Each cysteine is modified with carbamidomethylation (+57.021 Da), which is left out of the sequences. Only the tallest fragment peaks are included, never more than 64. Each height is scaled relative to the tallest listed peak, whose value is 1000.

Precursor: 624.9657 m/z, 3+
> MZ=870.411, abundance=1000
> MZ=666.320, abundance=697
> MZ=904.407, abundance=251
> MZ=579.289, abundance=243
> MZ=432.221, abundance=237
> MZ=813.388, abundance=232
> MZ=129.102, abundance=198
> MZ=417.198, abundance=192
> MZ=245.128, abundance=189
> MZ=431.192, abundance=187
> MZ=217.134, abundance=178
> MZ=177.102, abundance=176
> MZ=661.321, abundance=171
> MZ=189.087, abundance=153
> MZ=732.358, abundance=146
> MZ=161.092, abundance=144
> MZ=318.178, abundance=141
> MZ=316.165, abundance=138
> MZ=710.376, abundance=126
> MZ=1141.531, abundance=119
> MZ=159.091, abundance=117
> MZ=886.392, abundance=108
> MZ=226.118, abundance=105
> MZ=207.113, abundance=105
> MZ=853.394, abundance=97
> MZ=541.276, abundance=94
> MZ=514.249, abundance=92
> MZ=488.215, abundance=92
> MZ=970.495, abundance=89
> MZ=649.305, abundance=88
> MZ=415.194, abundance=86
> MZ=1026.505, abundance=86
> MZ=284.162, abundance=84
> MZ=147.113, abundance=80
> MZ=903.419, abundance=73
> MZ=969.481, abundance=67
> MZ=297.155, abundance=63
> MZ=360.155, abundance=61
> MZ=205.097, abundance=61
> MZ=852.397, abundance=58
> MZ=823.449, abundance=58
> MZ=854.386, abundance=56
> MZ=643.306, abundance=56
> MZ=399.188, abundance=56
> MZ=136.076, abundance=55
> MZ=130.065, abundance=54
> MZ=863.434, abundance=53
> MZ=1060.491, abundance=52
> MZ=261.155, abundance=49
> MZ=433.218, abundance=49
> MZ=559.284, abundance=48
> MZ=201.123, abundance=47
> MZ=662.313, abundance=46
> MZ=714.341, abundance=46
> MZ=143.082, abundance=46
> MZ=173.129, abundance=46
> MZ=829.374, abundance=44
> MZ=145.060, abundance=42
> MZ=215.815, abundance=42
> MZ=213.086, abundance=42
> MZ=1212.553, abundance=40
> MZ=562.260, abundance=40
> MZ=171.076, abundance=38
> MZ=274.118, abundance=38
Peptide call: TSLDPFAN[Deamidated]GVGFSFNGNK
Confidence: 0.98
Monoisotopic mass: 1871.8690 Da; Precursor mass error: +3.3 ppm; Intensity explained: 81%; Backbone bonds with an ion: 15 of 17; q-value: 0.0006; Protein match: Uncharacterized protein (PBR_0146, D8DXW1); Location: 86-103; Protein's organism: Segatella baroniae; Observed mass: 1871.875 Da
What each peak is:
| m/z | ion |
|---|---|
| 129.102 | y1-H2O |
| 147.113 | y1 |
| 161.092 | a2 |
| 171.076 | b2-H2O |
| 173.129 | int. SL-CO |
| 177.102 | int. GF-CO |
| 189.087 | b2 |
| 201.123 | int. SL |
| 205.097 | int. GF |
| 213.086 | int. DP |
| 217.134 | int. PF-CO |
| 245.128 | int. PF |
| 261.155 | y2 |
| 284.162 | b3-H2O |
| 316.165 | int. PFA |
| 318.178 | y3 |
| 360.155 | int. DPF |
| 399.188 | b4-H2O |
| 415.194 | y4-NH3 |
| 417.198 | b4 |
| 431.192 | int. DPFA |
| 432.221 | y4 |
| 488.215 | int. PFAN[Deamidated]G |
| 514.249 | b5 |
| 562.260 | y5-NH3 |
| 579.289 | y5 |
| 643.306 | b6-H2O |
| 661.321 | b6 |
| 666.320 | y6 |
| 714.341 | b7-H2O |
| 732.358 | b7 |
| 813.388 | y7 |
| 829.374 | b8-H2O |
| 852.397 | y8-H2O |
| 853.394 | y8-NH3 |
| 870.411 | y8 |
| 886.392 | b9-H2O |
| 904.407 | b9 |
| 969.481 | y9 |
| 1026.505 | y10 |
| 1060.491 | b11 |
| 1141.531 | y11 |
| 1212.553 | y12 |

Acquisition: Sampled organism(s): Segatella baroniae B14. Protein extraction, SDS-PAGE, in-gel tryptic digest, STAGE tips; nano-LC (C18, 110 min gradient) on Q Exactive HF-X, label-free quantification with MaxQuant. Sample details: strain: B14; material: cells; medium: M2-B. Proteins were proteolysed with trypsin. Peptide fragmentation: HCD.